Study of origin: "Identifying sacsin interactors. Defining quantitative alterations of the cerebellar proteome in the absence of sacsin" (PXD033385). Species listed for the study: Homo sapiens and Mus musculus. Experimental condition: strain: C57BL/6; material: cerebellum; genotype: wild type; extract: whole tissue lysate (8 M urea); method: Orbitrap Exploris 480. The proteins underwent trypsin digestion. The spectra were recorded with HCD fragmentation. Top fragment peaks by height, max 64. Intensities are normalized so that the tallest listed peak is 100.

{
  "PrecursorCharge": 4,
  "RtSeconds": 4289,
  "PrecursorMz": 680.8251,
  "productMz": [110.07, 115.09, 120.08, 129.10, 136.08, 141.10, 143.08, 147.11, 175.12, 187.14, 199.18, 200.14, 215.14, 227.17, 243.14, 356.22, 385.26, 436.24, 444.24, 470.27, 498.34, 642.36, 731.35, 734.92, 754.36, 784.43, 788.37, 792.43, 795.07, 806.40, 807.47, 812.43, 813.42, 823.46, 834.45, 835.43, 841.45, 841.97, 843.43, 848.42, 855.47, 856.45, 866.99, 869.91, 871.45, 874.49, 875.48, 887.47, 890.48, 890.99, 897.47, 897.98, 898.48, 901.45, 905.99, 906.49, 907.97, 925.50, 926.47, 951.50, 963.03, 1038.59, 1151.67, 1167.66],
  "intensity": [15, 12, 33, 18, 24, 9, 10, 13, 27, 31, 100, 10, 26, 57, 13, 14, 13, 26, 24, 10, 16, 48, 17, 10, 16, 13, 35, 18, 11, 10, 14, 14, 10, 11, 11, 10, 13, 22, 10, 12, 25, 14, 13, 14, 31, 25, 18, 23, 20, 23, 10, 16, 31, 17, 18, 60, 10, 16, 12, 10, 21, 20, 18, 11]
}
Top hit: ITGTNAEVM[Oxidation]PAQWEFQIGPC[Carbamidomethyl]EGIR
Posterior probability: 60%
Observed mass: 2719.271 Da
Identified fragments:
- 120.08: Imm-F
- 175.12: y(1)
- 187.14: a(2)
- 215.14: b(2)
- 731.35: y(6)
- 788.37: y(7)
- 901.45: y(8)